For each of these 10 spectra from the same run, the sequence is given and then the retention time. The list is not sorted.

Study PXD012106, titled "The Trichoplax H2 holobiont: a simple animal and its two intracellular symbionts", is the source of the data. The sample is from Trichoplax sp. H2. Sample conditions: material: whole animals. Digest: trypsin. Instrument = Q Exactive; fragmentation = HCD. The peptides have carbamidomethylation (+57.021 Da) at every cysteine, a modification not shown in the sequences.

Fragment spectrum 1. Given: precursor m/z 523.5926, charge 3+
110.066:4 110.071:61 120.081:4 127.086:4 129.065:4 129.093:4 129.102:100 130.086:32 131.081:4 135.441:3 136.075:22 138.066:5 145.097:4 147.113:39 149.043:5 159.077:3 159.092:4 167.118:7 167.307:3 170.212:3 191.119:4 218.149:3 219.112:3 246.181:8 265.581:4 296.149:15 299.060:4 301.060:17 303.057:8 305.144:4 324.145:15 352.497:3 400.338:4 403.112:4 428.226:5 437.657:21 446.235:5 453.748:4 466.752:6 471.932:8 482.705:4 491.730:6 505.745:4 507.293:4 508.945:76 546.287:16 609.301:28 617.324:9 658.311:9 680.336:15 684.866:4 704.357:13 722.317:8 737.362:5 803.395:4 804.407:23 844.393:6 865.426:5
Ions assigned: 147.113 = y1 +K, 218.149 = y2 +A, 145.097 = y3^2 +A, 546.287 = y6 +GEA, 617.324 = y7 +A, 704.357 = y8 +S, 446.235 = b4, 609.301 = b5 +Y, 680.336 = b6 +A, 737.362 = b7 +G, 129.102 = y1-H2O, 130.086 = y1-NH3, 428.226 = b4-H2O, 296.149 = b5-H2O^2, 136.075 = imm. Y
Leading candidate: RSTTYAGQSAGEAAAK [secure]
Retention time: 40.0 min

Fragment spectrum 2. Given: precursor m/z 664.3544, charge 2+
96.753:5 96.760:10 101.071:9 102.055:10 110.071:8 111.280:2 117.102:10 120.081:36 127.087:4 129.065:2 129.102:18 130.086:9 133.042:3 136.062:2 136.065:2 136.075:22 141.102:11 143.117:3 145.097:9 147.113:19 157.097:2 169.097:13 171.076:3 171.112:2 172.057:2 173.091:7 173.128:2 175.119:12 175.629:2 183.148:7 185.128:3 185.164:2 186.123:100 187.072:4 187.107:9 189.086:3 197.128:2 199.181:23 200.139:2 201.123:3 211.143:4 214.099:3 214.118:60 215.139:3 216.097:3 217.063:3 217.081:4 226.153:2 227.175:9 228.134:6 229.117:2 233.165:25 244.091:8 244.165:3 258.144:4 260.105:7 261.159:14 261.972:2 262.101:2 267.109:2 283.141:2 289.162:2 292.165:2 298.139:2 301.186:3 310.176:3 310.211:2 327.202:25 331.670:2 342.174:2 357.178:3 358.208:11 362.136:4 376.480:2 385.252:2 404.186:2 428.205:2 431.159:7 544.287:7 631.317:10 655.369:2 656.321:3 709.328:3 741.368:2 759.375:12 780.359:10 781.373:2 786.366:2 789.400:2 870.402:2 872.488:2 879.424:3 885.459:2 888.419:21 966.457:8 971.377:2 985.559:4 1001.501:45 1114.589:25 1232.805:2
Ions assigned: 147.113 = y1 +K, 244.165 = y2 +P, 301.186 = y3 +G, 358.208 = y4 +G, 544.287 = y5 +W, 631.317 = y6 +S, 759.375 = y7 +Q, 888.419 = y8 +E, 1001.501 = y9 +L, 1114.589 = y10 +I, 214.118 = b2 +NV, 327.202 = b3 +I, 129.102 = y1-H2O, 130.086 = y1-NH3, 226.153 = y2-H2O, 741.368 = y7-H2O, 870.402 = y8-H2O, 310.176 = b3-NH3, 186.123 = a2, 199.181 = internal IL-CO, 216.097 = internal QS, 227.175 = internal IL, 101.071 = imm. Q, 102.055 = imm. E
Leading candidate: NVILEQSWGGPK [secure]
Retention time: 175.9 min

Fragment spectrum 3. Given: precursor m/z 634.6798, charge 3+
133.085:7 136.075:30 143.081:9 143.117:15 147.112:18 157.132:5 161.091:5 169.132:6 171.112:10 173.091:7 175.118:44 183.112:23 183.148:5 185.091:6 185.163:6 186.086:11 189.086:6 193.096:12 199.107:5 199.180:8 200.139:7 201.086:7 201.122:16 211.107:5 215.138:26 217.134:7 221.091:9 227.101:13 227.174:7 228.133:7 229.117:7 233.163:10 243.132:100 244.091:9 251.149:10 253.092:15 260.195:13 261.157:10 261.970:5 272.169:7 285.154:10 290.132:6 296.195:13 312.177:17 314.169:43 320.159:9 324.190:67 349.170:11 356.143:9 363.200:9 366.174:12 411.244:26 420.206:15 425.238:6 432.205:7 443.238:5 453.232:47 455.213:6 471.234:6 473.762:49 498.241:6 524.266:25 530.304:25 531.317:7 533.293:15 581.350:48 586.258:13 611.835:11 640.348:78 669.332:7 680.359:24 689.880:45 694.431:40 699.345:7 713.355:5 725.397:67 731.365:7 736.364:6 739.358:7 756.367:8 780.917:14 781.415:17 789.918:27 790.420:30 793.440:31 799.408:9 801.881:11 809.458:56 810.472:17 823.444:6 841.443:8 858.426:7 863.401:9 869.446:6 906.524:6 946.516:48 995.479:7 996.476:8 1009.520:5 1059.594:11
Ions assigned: 175.118 = y1 +R, 312.177 = y2 +H, 411.244 = y3 +V, 581.350 = y5 +GI, 694.431 = y6 +I, 809.458 = y7 +D, 946.516 = y8 +H, 473.762 = y8^2, 1059.594 = y9 +L, 530.304 = y9^2, 611.835 = y10^2 +Y, 640.348 = y11^2 +G, 689.880 = y12^2 +V, 725.397 = y13^2 +A, 789.918 = y14^2 +E, 211.107 = b2 +[Gln->pyro-Glu]-QV, 324.190 = b3 +L, 453.232 = b4 +E, 524.266 = b5 +A, 680.359 = b7 +VG, 780.917 = y14-H2O^2, 193.096 = b2-H2O, 183.112 = a2, 296.195 = a3, 425.238 = a4, 143.117 = internal AV-CO, 171.112 = internal AV, 173.091 = internal EA-CO, 201.086 = internal EA, 201.122 = internal DI-CO, 215.138 = internal LE-CO, 221.091 = internal GY, 228.133 = internal AVG, 229.117 = internal DI, 243.132 = internal LE, 251.149 = internal LH, 253.092 = internal HD, 314.169 = internal LEA, 320.159 = internal VGY, 366.174 = internal LHD, 471.234 = internal GYLH, 136.075 = imm. Y, 781.415 = y14-H2O^2 13C, 790.420 = y14^2 13C
Leading candidate: [Gln->pyro-Glu]-QVLEAVGYLHDIGIVHR [secure]
Retention time: 409.6 min

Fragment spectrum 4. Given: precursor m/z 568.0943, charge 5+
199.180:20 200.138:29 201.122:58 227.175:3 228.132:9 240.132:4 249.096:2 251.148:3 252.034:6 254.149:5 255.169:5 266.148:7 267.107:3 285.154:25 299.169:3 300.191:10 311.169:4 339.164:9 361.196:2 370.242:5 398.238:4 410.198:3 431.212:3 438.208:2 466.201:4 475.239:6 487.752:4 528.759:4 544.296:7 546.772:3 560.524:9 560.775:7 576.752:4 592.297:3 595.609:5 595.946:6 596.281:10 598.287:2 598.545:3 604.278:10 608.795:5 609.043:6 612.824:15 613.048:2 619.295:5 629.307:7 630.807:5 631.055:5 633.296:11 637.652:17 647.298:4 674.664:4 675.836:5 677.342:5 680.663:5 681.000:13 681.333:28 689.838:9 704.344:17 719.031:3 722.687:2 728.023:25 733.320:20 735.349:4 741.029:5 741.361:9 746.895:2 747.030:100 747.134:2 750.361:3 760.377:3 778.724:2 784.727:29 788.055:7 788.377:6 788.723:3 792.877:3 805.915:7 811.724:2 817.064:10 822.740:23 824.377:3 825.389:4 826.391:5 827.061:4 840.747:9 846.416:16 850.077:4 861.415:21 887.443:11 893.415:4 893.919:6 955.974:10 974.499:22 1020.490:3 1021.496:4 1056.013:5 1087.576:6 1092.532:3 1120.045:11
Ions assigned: 361.196 = y2 +WR, 475.239 = y3 +N, 604.278 = y4 +E, 733.320 = y5 +E, 861.415 = y6 +K, 431.212 = y6^2, 974.499 = y7 +L, 487.752 = y7^2, 1087.576 = y8 +L, 544.296 = y8^2, 612.824 = y9^2 +H, 677.342 = y10^2 +E, 805.915 = y12^2 +KE, 887.443 = y13^2 +Y, 955.974 = y14^2 +H, 637.652 = y14^3, 1020.490 = y15^2 +E, 680.663 = y15^3, 1056.013 = y16^2 +A, 704.344 = y16^3, 728.023 = y17^3 +A, 1120.045 = y18^2 +G, 747.030 = y18^3, 784.727 = y19^3 +L, 822.740 = y20^3 +N, 846.416 = y21^3 +A, 201.122 = b2 +SL, 300.191 = b3 +V, 199.180 = internal LL-CO, 200.138 = internal NL-CO, 227.175 = internal LL, 228.132 = internal NL, 249.096 = internal EH-H2O, 251.148 = internal HL, 267.107 = internal EH, 285.154 = internal VAN, 299.169 = internal ANL, 398.238 = internal LVAN
Leading candidate: SLVANLGAAEHYKEEHLLKEENWR [secure]
Retention time: 410.4 min

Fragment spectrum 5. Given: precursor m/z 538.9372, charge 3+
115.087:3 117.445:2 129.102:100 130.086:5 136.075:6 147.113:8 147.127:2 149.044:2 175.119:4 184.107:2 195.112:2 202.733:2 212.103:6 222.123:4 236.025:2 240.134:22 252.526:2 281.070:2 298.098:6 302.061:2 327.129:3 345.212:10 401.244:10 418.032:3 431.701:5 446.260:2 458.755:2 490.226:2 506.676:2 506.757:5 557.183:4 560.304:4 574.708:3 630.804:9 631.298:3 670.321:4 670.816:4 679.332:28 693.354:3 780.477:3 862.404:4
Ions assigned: 147.113 = y1 +K, 345.212 = y3 +PT, 446.260 = y4 +T, 560.304 = y5 +N, 401.244 = y7^2 +IK, 458.755 = y8^2 +D, 630.804 = y11^2 +NDD, 679.332 = y12^2 +P, 129.102 = y1-H2O, 130.086 = y1-NH3, 670.321 = y12-H2O^2, 670.816 = y12-NH3^2, 240.134 = b2-H2O, 327.129 = internal PND, 557.183 = internal PNDDD
Leading candidate: EKPNDDDIKNTPTK [secure]
Retention time: 38.7 min

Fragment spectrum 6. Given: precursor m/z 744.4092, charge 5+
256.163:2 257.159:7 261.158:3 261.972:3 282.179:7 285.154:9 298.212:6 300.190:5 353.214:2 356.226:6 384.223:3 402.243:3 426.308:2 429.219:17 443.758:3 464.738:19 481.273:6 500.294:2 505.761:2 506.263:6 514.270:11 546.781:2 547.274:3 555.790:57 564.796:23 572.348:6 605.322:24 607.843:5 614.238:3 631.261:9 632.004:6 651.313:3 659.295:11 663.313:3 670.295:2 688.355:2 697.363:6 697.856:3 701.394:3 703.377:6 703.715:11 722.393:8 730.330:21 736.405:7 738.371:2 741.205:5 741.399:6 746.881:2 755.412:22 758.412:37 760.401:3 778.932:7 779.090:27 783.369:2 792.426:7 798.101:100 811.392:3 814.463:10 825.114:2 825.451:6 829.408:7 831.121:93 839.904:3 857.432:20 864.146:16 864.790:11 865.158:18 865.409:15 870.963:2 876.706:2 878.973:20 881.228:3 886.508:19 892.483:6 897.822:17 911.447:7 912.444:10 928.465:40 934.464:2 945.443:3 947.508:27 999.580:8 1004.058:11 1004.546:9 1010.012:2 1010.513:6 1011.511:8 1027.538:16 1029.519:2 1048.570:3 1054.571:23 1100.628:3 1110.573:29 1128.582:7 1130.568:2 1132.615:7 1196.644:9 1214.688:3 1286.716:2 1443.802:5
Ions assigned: 402.243 = y3 +NIR, 572.348 = y5 +GI, 701.394 = y6 +E, 758.412 = y7 +G, 886.508 = y8 +K, 443.758 = y8^2, 999.580 = y9 +L, 500.294 = y9^2, 1100.628 = y10 +T, 1214.688 = y11 +N, 607.843 = y11^2, 1443.802 = y14 +SAA, 722.393 = y14^2, 778.932 = y15^2 +I, 814.463 = y16^2 +A, 878.973 = y17^2 +E, 947.508 = y18^2 +H, 632.004 = y18^3, 1004.058 = y19^2 +L, 1054.571 = y20^2 +T, 703.377 = y20^3, 736.405 = y21^3 +V, 1132.615 = y22^2 +G, 755.412 = y22^3, 779.090 = y23^3 +A, 1196.644 = y24^2 +G, 798.101 = y24^3, 831.121 = y25^3 +V, 864.146 = y26^3 +V, 897.822 = y27^3 +T, 298.212 = b3 +VVV, 426.308 = b4 +K, 857.432 = b8, 429.219 = b8^2, 928.465 = b9 +A, 464.738 = b9^2, 1027.538 = b10 +V, 514.270 = b10^2, 1128.582 = b11 +T, 564.796 = b11^2, 1286.716 = y26-H2O^2, 911.447 = b9-NH3, 1010.513 = b10-NH3, 505.761 = b10-NH3^2, 1110.573 = b11-H2O, 555.790 = b11-H2O^2, 605.322 = b12-H2O^2, 256.163 = internal VVG, 282.179 = internal VTV-H2O, 285.154 = internal GIN, 300.190 = internal VTV, 703.715 = y20^3 13C
Leading candidate: VVVKSDNDAVTVVGAGVTLHEAISAANTLKGEGINIR [secure]
Retention time: 411.8 min

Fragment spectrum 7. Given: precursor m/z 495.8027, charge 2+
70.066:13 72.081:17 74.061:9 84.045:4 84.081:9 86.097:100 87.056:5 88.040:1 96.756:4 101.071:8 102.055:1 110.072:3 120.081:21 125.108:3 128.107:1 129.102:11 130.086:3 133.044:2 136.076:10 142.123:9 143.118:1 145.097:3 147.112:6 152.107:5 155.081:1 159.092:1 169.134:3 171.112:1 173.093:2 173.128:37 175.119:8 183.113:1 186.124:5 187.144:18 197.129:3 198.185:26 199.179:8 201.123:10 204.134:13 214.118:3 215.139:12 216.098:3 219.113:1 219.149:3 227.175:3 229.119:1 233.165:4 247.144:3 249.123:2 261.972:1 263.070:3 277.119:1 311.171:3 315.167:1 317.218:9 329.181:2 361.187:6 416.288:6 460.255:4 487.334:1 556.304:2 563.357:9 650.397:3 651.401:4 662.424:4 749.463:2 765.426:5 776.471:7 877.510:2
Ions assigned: 147.112 = y1 +K, 204.134 = y2 +G, 317.218 = y3 +I, 416.288 = y4 +V, 563.357 = y5 +F, 662.424 = y6 +V, 776.471 = y7 +N, 877.510 = y8 +T, 215.139 = b2 +LT, 329.181 = b3 +N, 129.102 = y1-H2O, 130.086 = y1-NH3, 186.124 = y2-H2O, 197.129 = b2-H2O, 311.171 = b3-H2O, 187.144 = a2, 143.118 = internal IG-CO, 171.112 = internal IG, 214.118 = internal NV, 216.098 = internal TN, 219.149 = internal VF-CO, 247.144 = internal VF, 315.167 = internal TNV, 361.187 = internal NVF, 460.255 = internal NVFV, 72.081 = imm. V, 74.061 = imm. T, 84.081 = imm. K-NH3, 86.097 = imm. L/I, 87.056 = imm. N, 120.081 = imm. F
Leading candidate: LTNVFVIGK [secure]
Retention time: 180.0 min

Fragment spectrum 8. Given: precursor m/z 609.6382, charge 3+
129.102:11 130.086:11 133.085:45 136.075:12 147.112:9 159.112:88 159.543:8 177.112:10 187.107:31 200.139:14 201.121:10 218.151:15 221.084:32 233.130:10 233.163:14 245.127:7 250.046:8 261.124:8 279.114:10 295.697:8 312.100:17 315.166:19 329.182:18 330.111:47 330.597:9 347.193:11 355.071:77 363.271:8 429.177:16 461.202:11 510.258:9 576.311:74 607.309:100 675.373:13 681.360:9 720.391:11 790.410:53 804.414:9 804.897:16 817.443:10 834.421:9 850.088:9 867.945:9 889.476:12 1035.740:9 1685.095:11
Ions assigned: 147.112 = y1 +K, 218.151 = y2 +A, 347.193 = y3 +E, 510.258 = y4 +Y, 607.309 = y5 +P, 720.391 = y6 +I, 834.421 = y7 +N, 187.107 = b2 +SV, 315.166 = b3 +Q, 129.102 = y1-H2O, 130.086 = y1-NH3, 200.139 = y2-H2O, 201.121 = y2-NH3, 329.182 = y3-H2O, 429.177 = b4-NH3, 159.112 = a2, 461.202 = internal PYEA, 136.075 = imm. Y
Leading candidate: SVQMFLDATNIPYEAK [secure]
Retention time: 271.3 min

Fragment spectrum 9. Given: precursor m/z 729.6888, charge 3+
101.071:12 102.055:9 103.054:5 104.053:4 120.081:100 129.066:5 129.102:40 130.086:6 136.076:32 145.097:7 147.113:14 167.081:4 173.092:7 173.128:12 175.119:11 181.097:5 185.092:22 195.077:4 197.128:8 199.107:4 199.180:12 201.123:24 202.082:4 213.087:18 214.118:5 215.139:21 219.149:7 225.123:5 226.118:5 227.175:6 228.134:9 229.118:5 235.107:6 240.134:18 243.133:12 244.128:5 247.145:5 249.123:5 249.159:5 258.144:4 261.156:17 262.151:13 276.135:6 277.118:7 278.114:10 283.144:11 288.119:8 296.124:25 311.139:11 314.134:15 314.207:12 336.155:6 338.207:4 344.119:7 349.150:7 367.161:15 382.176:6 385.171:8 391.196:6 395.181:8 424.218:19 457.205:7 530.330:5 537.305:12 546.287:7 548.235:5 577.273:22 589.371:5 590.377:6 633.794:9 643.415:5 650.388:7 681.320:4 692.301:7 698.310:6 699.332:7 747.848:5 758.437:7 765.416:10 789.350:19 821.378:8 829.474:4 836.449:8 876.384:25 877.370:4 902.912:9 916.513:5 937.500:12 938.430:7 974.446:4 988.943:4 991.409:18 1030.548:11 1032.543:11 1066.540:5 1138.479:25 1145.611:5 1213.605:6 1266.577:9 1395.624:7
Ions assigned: 147.113 = y1 +K, 261.156 = y2 +N, 424.218 = y3 +Y, 537.305 = y4 +L, 650.388 = y5 +L, 765.416 = y6 +D, 836.449 = y7 +A, 937.500 = y8 +T, 1066.540 = y9 +E, 1213.605 = y10 +F, 243.133 = b2 +EI, 699.332 = b6, 974.446 = b8 +FQ, 129.102 = y1-H2O, 130.086 = y1-NH3, 244.128 = y2-NH3, 225.123 = b2-H2O, 338.207 = b3-H2O, 681.320 = b6-H2O, 102.055 = a1, 215.139 = a2, 288.119 = internal TAD, 344.119 = internal NND, 391.196 = internal LYN, 457.205 = internal LNND, 101.071 = imm. Q, 120.081 = imm. F, 136.076 = imm. Y
Leading candidate: EILNNDFQFETADLLYNK [secure]
Retention time: 384.0 min

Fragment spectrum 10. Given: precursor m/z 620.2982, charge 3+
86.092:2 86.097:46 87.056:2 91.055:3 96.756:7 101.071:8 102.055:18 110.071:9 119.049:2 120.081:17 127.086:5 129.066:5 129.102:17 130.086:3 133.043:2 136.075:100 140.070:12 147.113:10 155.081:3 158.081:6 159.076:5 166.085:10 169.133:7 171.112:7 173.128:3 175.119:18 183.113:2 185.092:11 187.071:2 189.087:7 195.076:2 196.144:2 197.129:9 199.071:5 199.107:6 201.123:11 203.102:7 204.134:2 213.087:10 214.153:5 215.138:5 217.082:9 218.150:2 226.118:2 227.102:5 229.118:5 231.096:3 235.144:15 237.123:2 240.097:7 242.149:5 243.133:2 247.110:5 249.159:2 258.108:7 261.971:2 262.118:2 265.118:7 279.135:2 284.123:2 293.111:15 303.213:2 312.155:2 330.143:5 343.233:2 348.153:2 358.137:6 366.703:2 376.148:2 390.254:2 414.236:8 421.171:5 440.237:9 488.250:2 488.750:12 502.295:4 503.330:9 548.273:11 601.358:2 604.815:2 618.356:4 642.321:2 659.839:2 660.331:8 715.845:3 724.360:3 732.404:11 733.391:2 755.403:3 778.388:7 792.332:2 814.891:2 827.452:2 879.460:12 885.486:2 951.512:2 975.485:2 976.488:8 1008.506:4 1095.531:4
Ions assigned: 175.119 = y1 +R, 303.213 = y2 +K, 503.330 = y4 +SL, 618.356 = y5 +D, 732.404 = y6 +N, 366.703 = y6^2, 879.460 = y7 +F, 440.237 = y7^2, 1008.506 = y8 +E, 1095.531 = y9 +S, 548.273 = y9^2, 604.815 = y10^2 +L, 814.891 = y13^2 +YEQ, 231.096 = b2 +ET, 659.839 = y11-H2O^2, 660.331 = y11-NH3^2, 724.360 = y12-H2O^2, 213.087 = b2-H2O, 376.148 = b3-H2O, 102.055 = a1, 203.102 = a2, 173.128 = internal LS-CO, 183.113 = internal LS-H2O, 189.087 = internal SE-CO, 199.071 = internal SE-H2O, 201.123 = internal LS, 214.153 = internal QL-CO, 217.082 = internal SE, 237.123 = internal TY-CO, 240.097 = internal EQ-H2O, 242.149 = internal QL, 258.108 = internal EQ, 262.118 = internal FN, 265.118 = internal TY, 293.111 = internal YE, 421.171 = internal YEQ, 86.097 = imm. L/I, 87.056 = imm. N, 101.071 = imm. Q, 120.081 = imm. F, 136.075 = imm. Y
Leading candidate: ETYEQLSEFNDSLKR [secure]
Retention time: 162.3 min